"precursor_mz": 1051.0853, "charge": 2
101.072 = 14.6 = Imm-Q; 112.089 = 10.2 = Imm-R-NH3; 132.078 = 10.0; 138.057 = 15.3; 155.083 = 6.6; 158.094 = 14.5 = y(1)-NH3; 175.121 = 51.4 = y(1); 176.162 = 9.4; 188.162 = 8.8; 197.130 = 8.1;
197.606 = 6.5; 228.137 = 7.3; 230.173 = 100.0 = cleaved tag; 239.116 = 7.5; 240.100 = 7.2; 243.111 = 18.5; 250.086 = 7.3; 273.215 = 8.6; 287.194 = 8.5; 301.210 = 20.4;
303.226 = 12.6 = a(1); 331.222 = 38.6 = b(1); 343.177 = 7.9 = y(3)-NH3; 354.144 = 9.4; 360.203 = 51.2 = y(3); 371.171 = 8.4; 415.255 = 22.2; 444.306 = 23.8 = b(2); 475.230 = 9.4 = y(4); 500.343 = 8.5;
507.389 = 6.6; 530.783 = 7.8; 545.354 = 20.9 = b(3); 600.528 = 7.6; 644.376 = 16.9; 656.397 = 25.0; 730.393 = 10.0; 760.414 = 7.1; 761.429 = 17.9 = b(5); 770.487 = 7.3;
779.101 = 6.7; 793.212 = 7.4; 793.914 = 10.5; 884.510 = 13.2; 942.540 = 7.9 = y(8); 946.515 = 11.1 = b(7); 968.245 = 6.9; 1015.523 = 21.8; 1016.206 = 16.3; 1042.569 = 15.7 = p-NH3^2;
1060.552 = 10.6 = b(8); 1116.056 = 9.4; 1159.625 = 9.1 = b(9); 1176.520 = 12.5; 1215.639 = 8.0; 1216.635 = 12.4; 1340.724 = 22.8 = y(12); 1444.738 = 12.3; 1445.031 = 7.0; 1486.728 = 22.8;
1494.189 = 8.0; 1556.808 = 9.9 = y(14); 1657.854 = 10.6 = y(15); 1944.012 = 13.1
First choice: (tmt)-TLTTDNANVLLQIDNAR 99%
Modified residues: a TMT 6/10/11-plex tag on the N-terminus | Chemical formula: C86[13C]4H154N25[15N]O31 | Calculated mass: 2100.1378 Da | Matched intensity: 50% | Cleavages seen: 10 of 16 | Protein: Keratin, type I cytoskeletal 10 (Krt10, P02535) | Protein positions: 210-226 | Observed mass: 2100.156 Da | Order not fixed by the main ion series: T4-D5, N6-A7, L10-I13, N15-A16

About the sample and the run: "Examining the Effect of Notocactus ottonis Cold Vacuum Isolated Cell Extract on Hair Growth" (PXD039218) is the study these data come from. Recorded for this sample: organism: Mus musculus; material: skin; treatment: vehicle (propylene glycol, ethanol, water); time: 1 week; fraction: 4. The digestion used trypsin. Fragmentation: HCD; instrument: Q Exactive.